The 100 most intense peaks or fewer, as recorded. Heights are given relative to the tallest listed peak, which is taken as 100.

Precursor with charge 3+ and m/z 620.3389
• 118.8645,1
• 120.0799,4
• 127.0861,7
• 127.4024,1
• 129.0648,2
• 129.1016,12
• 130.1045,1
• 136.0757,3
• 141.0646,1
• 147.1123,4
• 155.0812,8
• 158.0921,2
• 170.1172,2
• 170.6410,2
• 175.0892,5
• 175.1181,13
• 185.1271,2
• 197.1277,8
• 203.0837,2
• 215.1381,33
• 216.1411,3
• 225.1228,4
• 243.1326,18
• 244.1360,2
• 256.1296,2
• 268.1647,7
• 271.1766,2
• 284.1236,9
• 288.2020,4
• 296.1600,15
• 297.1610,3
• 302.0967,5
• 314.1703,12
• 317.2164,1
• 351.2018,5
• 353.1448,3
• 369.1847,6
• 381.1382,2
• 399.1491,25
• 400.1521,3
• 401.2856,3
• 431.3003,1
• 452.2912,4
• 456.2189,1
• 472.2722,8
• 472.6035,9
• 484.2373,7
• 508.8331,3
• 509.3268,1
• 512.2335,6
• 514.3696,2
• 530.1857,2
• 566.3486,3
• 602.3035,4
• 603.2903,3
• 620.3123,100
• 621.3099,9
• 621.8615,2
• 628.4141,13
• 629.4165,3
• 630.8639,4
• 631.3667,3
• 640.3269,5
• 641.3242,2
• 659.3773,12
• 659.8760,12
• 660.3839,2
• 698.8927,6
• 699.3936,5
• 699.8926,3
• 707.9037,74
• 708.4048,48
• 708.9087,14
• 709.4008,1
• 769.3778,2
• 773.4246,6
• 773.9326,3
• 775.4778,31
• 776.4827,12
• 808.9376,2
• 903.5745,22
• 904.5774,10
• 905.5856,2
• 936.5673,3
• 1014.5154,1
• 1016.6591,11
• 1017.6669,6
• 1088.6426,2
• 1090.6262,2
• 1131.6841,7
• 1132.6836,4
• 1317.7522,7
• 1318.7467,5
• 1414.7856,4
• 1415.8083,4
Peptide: ELAMPGEDLKFNLILR
Est. probability: 0.99
Modified residues: none; Monoisotopic mass: 1858.0023 Da; Precursor error: -4.0 ppm; Matched intensity: 70%; Bonds covered: 14 of 15; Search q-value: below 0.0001; Protein's organism: Homo sapiens; Measured neutral mass: 1857.995 Da; Order taken from the database: E1-L2
Explained peaks: 707.9037 is y(12)++, 708.4048 is y(12)++ isotope, 215.1381 is a(2), 775.4778 is y(6), 399.1491 is int. PGED, 903.5745 is y(7), 243.1326 is b(2), 296.1600 is b(3)-H2O, 708.9087 is y(12)++ 2nd isotope, 628.4141 is y(5), 175.1181 is y(1), 659.3773 is y(11)++, 659.8760 is y(11)++ isotope, 314.1703 is b(3), 776.4827 is y(6) isotope, 1016.6591 is y(8), 904.5774 is y(7) isotope, 284.1236 is int. PGE, 155.0812 is int. PG, 127.0861 is int. PG-CO, 1131.6841 is y(9), 1317.7522 is y(11), 698.8927 is y(12)-H2O++, 1017.6669 is y(8) isotope, 512.2335 is int. PGEDL, 773.4246 is y(13)++, 640.3269 is int. PGEDLK, 302.0967 is int. GED, 699.3936 is y(12)-H2O++ isotope, 1318.7467 is y(11) isotope, 175.0892 is int. AM-CO, 1132.6836 is y(9) isotope, 225.1228 is b(2)-H2O, 452.2912 is y(7)++, 288.2020 is y(2), 120.0799 is immonium F, 630.8639 is y(10)++, 401.2856 is y(3), 400.1521 is int. PGED isotope, 773.9326 is y(13)++ isotope, 566.3486 is y(9)++, 297.1610 is b(3)-H2O isotope, 631.3667 is y(10)++ isotope, 216.1411 is a(2) isotope, 508.8331 is y(8)++, 699.8926 is y(12)-H2O++ 2nd isotope, 629.4165 is y(5) isotope, 641.3242 is int. PGEDLK isotope, 514.3696 is y(4), 808.9376 is y(14)++, 244.1360 is b(2) isotope, 660.3839 is y(11)++ 2nd isotope, 905.5856 is y(7) 2nd isotope, 271.1766 is y(2)-NH3, 185.1271 is int. LA, 203.0837 is int. AM, 158.0921 is y(1)-NH3

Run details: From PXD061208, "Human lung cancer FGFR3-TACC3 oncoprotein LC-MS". In terms of species, the sample is from Homo sapiens. Sample details: strain: A549; material: cell lysate immunoprecipitate; genotype: FGFR3 overexpression; extract: anti-FLAG immunoprecipitation. Protein cleavage by trypsin. MS/MS on Orbitrap Exploris 480, fragmentation by HCD.